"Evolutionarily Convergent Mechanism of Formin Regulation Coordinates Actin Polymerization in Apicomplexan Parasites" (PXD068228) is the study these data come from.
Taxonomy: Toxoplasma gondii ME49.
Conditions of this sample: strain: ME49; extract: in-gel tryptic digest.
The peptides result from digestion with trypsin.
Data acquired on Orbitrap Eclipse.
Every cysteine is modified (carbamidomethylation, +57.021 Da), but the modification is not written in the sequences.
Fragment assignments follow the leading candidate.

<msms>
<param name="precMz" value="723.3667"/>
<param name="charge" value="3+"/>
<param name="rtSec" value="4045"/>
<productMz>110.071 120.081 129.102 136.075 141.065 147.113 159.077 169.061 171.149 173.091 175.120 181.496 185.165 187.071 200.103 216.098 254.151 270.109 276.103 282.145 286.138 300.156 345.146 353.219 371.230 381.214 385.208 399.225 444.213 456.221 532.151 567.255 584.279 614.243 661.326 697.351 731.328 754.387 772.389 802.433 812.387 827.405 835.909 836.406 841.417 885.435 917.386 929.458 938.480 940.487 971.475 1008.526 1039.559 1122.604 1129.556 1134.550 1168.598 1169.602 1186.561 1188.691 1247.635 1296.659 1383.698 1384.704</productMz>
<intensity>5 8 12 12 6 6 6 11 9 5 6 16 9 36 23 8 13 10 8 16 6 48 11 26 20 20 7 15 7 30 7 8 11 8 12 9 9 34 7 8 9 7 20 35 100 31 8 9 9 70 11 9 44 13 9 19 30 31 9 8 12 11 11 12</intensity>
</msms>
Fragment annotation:
| m/z | ion |
|---|---|
| 110.071 | immonium H |
| 129.102 | y1-H2O |
| 147.113 | y1 |
| 159.077 | a2 |
| 169.061 | b2-H2O |
| 187.071 | b2 |
| 200.103 | y3++ |
| 216.098 | internal SQ |
| 282.145 | b3-H2O |
| 300.156 | b3 |
| 371.230 | a4 |
| 381.214 | b4-H2O |
| 399.225 | b4 |
| 444.213 | internal SQEV |
| 456.221 | y4 |
| 567.255 | y5-NH3 |
| 584.279 | y5 |
| 754.387 | y7 |
| 835.909 | y16++ |
| 836.406 | y16++ 13C |
| 841.417 | y8 |
| 885.435 | y17++ |
| 940.487 | y9 |
| 1039.559 | y10 |
| 1168.598 | y11 |
| 1169.602 | y11 13C |
| 1296.659 | y12 |
| 1383.698 | y13 |
| 1384.704 | y13 13C |
Peptide candidates:
1) EGLVVGTESQEVVSGLQGHDK | 99%
Mods: none; Calculated mass: 2167.0757 Da; Error: +1.2 ppm; Matched intensity: 67%; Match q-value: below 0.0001; Taxon: Toxoplasma gondii; Order not fixed by the main ion series: E1-G2, G6-E8, G15-L16, H19-D20